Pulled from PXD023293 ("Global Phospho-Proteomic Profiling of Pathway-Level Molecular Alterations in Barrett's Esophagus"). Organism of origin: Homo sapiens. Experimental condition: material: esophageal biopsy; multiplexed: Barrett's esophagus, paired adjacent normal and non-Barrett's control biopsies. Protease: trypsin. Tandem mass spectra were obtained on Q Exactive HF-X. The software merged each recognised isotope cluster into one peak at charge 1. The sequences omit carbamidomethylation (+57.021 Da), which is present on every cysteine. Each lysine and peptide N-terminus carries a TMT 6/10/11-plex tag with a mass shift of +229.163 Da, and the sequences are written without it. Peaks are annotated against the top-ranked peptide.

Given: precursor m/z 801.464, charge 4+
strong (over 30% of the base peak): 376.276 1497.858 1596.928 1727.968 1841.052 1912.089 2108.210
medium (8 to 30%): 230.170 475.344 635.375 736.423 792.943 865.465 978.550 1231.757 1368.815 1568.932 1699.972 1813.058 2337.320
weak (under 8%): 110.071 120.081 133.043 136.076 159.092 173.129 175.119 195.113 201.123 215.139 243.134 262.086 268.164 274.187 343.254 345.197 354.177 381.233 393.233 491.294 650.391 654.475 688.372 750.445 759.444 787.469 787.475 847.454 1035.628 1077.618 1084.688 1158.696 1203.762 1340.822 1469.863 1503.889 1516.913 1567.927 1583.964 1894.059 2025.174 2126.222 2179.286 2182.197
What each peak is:
- 376.28: y(1) +K
- 475.34: y(2) +V
- 635.38: y(3) +C
- 736.42: y(4) +T
- 865.47: y(5) +E
- 978.55: y(6) +L
- 1077.62: y(7) +V
- 343.25: b(1) +I
- 1084.69: b(6)
- 1231.76: b(7) +F
- 1368.82: b(8) +H
- 1497.86: b(9) +E
- 1596.93: b(10) +V
- 1727.97: b(11) +M
- 1841.05: b(12) +L
- 1912.09: b(13) +A
- 2025.17: b(14) +L
- 2126.22: b(15) +T
- 847.45: y(5)-H2O
- 2108.21: b(15)-H2O
- 1203.76: a(7)
- 1340.82: a(8)
- 1469.86: a(9)
- 1568.93: a(10)
- 1699.97: a(11)
- 1813.06: a(12)
- 173.13: TV-CO internal
- 201.12: TV internal
- 215.14: LT internal
- 243.13: LE internal
- 262.09: TC internal
- 110.07: Imm-H
- 120.08: Imm-F
- 133.04: Imm-C(cam)
- 230.17: whole tag
Sequences that fit:
* IVGNKNFHEVMLALTVLETCVK (confidence 99%)
Matched intensity: 89%
From protein: Target of Myb1 membrane trafficking protein (TOM1, O60784)
Protein's organism: Homo sapiens
Residues the ladder does not order: V2-N6